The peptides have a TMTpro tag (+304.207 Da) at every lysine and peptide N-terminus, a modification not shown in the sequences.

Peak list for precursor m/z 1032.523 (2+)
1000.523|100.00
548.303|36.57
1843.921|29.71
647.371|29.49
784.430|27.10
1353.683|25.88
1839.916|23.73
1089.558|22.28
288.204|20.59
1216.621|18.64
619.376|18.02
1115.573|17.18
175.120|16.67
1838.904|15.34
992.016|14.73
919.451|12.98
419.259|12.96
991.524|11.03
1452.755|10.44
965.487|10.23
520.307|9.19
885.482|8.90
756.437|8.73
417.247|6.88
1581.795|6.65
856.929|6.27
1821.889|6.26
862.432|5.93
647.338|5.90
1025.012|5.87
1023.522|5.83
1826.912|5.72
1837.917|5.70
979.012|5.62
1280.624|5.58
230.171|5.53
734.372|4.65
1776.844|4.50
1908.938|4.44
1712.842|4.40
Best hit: NEVHTM[+15.9949]LGQSTEEIR
Probability: 0.99
Elemental formula: C79[13C]7H143N23[15N]2O31S | Intensity explained: 71% | Protein's organism: Mus musculus | Order taken from the database: M6-L7, T11-E12
Peak annotations:
1000.523|100.00 p-CH4SO^2
548.303|36.57 b2
1843.921|29.71 ?
647.371|29.49 b3
784.430|27.10 b4
1353.683|25.88 y12-CH4SO
1839.916|23.73 ?
1089.558|22.28 ?
288.204|20.59 y2
1216.621|18.64 y11-CH4SO
619.376|18.02 a3
1115.573|17.18 y10-CH4SO
175.120|16.67 y1
1838.904|15.34 ?
992.016|14.73 ?
919.451|12.98 y8
419.259|12.96 b1
991.524|11.03 ?
1452.755|10.44 y13-CH4SO
965.487|10.23 ?
520.307|9.19 a2
885.482|8.90 b5
756.437|8.73 a4
417.247|6.88 y3
1581.795|6.65 y14-CH4SO
856.929|6.27 ?
1821.889|6.26 ?
862.432|5.93 y7
647.338|5.90 y5
1025.012|5.87 ?
1023.522|5.83 p-H2O^2
1826.912|5.72 ?
1837.917|5.70 ?
979.012|5.62 ?
1280.624|5.58 y11
230.171|5.53 ?
734.372|4.65 y6
1776.844|4.50 b13
1908.938|4.44 ?
1712.842|4.40 b13-CH4SO

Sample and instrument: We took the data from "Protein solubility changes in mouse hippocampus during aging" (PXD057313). The sample is from Mus musculus. The sample: run type: fraction series; material: hippocampus; fraction: 34. Proteins were cut into peptides with trypsin. Peptides were fragmented with HCD and the spectra were recorded on Orbitrap Exploris 480.